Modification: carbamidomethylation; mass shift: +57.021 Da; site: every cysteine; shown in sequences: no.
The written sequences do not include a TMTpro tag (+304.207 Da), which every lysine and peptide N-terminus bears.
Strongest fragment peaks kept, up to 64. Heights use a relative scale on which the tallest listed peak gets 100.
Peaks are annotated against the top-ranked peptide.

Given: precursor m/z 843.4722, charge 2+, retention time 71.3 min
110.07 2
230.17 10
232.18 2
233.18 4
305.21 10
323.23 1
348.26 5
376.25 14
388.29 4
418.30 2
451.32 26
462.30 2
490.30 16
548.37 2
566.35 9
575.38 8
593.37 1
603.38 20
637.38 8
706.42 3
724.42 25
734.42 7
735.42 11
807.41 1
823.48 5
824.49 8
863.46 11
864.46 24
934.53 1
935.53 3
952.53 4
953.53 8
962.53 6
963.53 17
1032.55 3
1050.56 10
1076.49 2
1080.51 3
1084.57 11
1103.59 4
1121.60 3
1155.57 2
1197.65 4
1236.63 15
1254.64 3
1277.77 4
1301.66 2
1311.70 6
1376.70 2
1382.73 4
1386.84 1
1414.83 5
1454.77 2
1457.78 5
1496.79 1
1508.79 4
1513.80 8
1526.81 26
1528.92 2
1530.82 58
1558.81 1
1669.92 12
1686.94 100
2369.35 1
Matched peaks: y1 +K 451.32 | y2 +D 566.35 | y3 +A 637.38 | y4 +S 724.42 | y5 +V 823.48 | y6 +E 952.53 | b1 +A 376.25 | b2 +N 490.30 | b3 +L 603.38 | b4 +M 734.42 | b5 +E 863.46 | b6 +V 962.53 | a1 348.26 | a2 462.30 | a3 575.38 | a4 706.42 | intact tag 305.21
Best match: ANLMEVSADK
How sure: 0.99
Modified residues: only the fixed ones
Share of listed intensity explained: 31%
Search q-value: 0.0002
Protein match: Lupus La protein homolog (Ssb, P38656)
Neutral mass: 1684.930 Da
Order taken from the database: none

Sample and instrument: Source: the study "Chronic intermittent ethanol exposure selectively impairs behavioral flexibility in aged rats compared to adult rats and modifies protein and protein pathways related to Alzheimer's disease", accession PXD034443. Source species: Rattus norvegicus. Conditions of this sample: material: hippocampus; time: young adult (8 weeks old at start); tmt mix: ethanol gavage and water gavage rats; fraction: 3. Cleavage enzyme: trypsin. The peptides were measured on Q Exactive HF.